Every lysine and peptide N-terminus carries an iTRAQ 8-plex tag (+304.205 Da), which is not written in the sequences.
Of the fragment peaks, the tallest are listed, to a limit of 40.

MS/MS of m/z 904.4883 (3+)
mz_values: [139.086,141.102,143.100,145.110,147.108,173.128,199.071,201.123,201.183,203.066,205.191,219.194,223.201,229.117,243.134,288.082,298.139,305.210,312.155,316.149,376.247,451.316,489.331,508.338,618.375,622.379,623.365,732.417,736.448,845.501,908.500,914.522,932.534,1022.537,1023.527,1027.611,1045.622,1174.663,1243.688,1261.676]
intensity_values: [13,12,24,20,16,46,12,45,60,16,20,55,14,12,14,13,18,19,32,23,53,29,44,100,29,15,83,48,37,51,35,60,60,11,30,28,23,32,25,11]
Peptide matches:
1. AIENLSIESLDSLDGDLNGK (almost certain)
Mods: only the fixed ones | Calculated mass: 2710.4486 Da | Precursor error: -2.0 ppm | Explained intensity: 63% | From protein: creatine kinase (CKB, A0A3Q1GAZ8) | Organism: Acanthochromis polyacanthus | Measured neutral mass: 2710.443 Da | Order not shown by the fragments: S9-L13, D14-L17
Labelled peaks:
  451.316 y1
  508.338 y2
  622.379 y3
  1022.537 y7
  376.247 b1
  489.331 b2
  618.375 b3
  732.417 b4
  845.501 b5
  932.534 b6
  1045.622 b7
  1174.663 b8
  914.522 b6-18
  1027.611 b7-18
  1243.688 b9-18
  173.128 LS-28 internal
  201.123 LS internal
  203.066 DS internal
  229.117 LD internal
  243.134 IE internal
  288.082 DGD internal
  298.139 SLD-18 internal
  316.149 SLD internal
  305.210 cleaved tag

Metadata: The analysed material came from Acanthochromis polyacanthus. Sample details: material: whole brain; time: juvenile, 5 weeks old; extract: protein, tryptic peptides, SCX fractionated; mixed channels: control and elevated CO2 (short-term, long-term, inter-generational) for sensitive and tolerant parental phenotypes. Proteolysis was carried out with trypsin. The experiment used Q Exactive HF as its mass spectrometer.